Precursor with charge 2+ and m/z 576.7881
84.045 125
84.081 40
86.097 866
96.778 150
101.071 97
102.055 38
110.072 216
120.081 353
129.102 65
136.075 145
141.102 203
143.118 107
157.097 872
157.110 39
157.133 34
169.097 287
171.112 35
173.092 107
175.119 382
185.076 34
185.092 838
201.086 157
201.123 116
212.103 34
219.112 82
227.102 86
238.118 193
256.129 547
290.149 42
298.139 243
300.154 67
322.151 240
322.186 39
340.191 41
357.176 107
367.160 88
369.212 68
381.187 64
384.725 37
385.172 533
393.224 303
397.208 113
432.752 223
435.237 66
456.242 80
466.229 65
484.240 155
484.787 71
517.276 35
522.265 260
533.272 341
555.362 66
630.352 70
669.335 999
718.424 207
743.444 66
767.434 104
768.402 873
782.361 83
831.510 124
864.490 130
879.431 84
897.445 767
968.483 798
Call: SPAEVFEAFR (99%)
Molecular formula: C53H77N13O16; Monoisotopic mass: 1151.5611 Da; Precursor error: +0.5 ppm; Intensity explained: 73%; Order not fixed by the main ion series: none
Assignments:
| m/z | ion |
|---|---|
| 669.335 | y(5) |
| 768.402 | y(6) |
| 157.097 | a(2) |
| 185.092 | b(2) |
| 968.483 | y(8) |
| 897.445 | y(7) |
| 256.129 | b(3) |
| 385.172 | b(4) |
| 175.119 | y(1) |
| 120.081 | imm F |
| 533.272 | y(9)^2 |
| 393.224 | y(3) |
| 169.097 | internal PA |
| 522.265 | y(4) |
| 298.139 | internal PAE |
| 141.102 | internal PA-28 |
| 238.118 | b(3)-18 |
| 201.086 | internal AE |
| 484.240 | b(5) |
| 84.045 | imm E-18 |
| 397.208 | internal PAEV |
| 173.092 | internal AE-28 |
| 357.176 | a(4) |
| 367.160 | b(4)-18 |
| 879.431 | y(7)-18 |
| 219.112 | internal AF |
| 456.242 | a(5) |
| 300.154 | internal AEV |
| 466.229 | b(5)-18 |
| 157.110 | y(1)-18 |
| 322.186 | y(2) |
| 102.055 | imm E |

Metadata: Enzyme: trypsin. Note that the data were acquired on Q Exactive with HCD fragmentation.